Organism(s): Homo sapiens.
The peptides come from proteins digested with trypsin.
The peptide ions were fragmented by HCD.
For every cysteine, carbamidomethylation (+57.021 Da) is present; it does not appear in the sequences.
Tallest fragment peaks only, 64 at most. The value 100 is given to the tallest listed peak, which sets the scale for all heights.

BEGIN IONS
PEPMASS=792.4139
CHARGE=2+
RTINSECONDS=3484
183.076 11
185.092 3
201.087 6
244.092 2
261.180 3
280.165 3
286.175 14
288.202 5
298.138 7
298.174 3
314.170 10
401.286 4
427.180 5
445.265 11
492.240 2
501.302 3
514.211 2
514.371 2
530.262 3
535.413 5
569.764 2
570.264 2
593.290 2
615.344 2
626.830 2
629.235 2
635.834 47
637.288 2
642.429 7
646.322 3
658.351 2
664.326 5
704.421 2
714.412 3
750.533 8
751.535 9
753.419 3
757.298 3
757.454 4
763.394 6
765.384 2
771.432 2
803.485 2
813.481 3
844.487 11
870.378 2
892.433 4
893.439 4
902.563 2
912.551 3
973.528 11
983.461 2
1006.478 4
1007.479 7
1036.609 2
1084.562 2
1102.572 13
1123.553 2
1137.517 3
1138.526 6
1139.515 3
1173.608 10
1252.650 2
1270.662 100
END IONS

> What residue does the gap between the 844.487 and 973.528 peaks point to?
The observed gap, 129.041, agrees with the residue mass of glutamate (E), 129.043.

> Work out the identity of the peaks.
y2 +IR	288.202
y3 +L	401.286
y4 +L	514.371
y5 +Q	642.429
y6 +D	757.454
y7 +S	844.487
y8 +E	973.528
y9 +E	1102.572
y10 +A	1173.608
y11 +P	1270.662
y11(2+)	635.834
b2 +(ac)-SA	201.087
b3 +I	314.170
y9-18	1084.562
y11-18	1252.650
y11-18(2+)	626.830
b2-18	183.076
b6-18	593.290
a3	286.175
internal-DQ	244.092
internal-PAE	298.138
internal-PAEE	427.180
internal-PAEES	514.211

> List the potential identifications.
1) (ac)-SAIPAEESDQLLIR (99%)

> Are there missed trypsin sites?
There are none.

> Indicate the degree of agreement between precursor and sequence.
Error in ppm: -4.4 (calculated m/z 792.4174).

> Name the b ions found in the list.
b2 and b3.